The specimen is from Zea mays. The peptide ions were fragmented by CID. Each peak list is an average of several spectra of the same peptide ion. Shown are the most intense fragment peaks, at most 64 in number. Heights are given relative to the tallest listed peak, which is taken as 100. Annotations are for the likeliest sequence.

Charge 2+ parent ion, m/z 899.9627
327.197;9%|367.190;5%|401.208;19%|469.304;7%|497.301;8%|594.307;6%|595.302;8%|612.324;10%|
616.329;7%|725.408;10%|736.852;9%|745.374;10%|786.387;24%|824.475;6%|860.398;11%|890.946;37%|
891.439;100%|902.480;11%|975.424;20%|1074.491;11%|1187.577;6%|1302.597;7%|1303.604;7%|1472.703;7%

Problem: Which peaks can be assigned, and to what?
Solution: 327.20 [b3], 367.19 [b4-NH3], 401.21 [y3], 469.30 [a5], 497.30 [b5], 595.30 [b6-NH3], 612.32 [b6], 616.33 [y5], 725.41 [b7], 736.85 [y13^2], 745.37 [y6], 786.39 [y14^2], 824.48 [b8], 860.40 [y7], 890.95 [prec-H2O^2], 891.44 [prec-NH3^2], 975.42 [y8], 1074.49 [y9], 1187.58 [y10], 1302.60 [y11], 1303.60 [y11 iso1], 1472.70 [y13]

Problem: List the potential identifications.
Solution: QVVGLDLVDDESKPER
Assignment confidence: near certain

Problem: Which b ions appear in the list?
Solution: b3, b5, b6, b7 and b8.

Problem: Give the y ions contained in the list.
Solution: y3, y5, y6, y7, y8, y9, y10, y11, y13 and y14.